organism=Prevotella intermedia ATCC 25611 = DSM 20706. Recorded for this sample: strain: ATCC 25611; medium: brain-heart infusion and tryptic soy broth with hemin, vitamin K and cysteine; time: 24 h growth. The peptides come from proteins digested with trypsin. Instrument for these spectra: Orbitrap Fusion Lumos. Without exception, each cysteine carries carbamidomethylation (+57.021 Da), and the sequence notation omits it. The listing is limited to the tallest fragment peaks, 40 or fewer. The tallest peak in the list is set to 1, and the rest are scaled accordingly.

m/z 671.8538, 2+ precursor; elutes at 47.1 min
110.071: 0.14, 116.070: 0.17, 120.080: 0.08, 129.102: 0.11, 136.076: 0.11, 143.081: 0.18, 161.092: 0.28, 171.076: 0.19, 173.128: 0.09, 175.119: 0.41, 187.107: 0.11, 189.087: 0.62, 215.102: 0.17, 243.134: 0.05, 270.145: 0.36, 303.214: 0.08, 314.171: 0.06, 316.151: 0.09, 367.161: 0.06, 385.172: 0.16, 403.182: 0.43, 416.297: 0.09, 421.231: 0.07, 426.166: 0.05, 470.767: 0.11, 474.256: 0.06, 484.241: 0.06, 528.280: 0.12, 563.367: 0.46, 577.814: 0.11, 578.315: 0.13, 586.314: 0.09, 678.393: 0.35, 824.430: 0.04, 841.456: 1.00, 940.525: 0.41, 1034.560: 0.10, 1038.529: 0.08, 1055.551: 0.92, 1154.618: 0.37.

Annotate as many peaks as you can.
imm F (120.08), imm Y (136.08), a2 (161.09), b2-H2O (171.08), y1 (175.12), internal-VD-CO (187.11), b2 (189.09), internal-VD (215.10), b3-H2O (270.15), y2 (303.21), internal-VDV (314.17), internal-TVD (316.15), b4-H2O (385.17), b4 (403.18), y3 (416.30), y6++ (421.23), internal-YDF (426.17), y7++ (470.77), b5-H2O (484.24), y8++ (528.28), y4 (563.37), y9++ (577.81), y9++ isotope (578.32), y5 (678.39), y6-NH3 (824.43), y6 (841.46), y7 (940.53), y8-NH3 (1038.53), y8 (1055.55), y9 (1154.62)

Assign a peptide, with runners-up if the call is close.
- STVDVYDFLKR, probability 0.99

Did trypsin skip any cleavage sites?
n = 1; after K10.

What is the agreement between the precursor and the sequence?
With a calculated m/z of 671.8537, the error comes to +0.1 ppm.

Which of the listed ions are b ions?
b2 and b4.